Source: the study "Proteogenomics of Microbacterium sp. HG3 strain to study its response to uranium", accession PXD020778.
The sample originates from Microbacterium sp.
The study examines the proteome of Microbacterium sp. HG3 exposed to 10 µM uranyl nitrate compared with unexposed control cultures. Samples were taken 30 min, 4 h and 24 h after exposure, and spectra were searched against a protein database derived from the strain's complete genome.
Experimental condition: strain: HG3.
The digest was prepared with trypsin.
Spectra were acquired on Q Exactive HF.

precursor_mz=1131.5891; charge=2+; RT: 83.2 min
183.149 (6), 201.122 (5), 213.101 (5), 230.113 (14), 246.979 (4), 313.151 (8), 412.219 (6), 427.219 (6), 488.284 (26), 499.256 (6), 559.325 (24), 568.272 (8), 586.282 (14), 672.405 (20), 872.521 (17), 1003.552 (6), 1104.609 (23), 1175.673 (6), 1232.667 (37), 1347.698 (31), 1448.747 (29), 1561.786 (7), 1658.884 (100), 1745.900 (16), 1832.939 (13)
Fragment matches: 488.284 (y6), 559.325 (y7 +A), 672.405 (y8 +L), 872.521 (y10 +SL), 1003.552 (y11 +M), 1104.609 (y12 +T), 1232.667 (y14 +GA), 1347.698 (y15 +D), 1448.747 (y16 +T), 1658.884 (y18 +PL), 1745.900 (y19 +S), 1832.939 (y20 +S), 201.122 (b2 +VT), 412.219 (b5-H2O), 499.256 (b6-H2O), 586.282 (b7-H2O), 230.113 (int(TAG)), 427.219 (int(PLTD))
Peptide call: VTAGTSSPLTDGATMSLLAGGGAVK (confidence 99%)
PTMs: none; Calculated monoisotopic mass: 2261.1573 Da; Bonds covered: 13 of 24; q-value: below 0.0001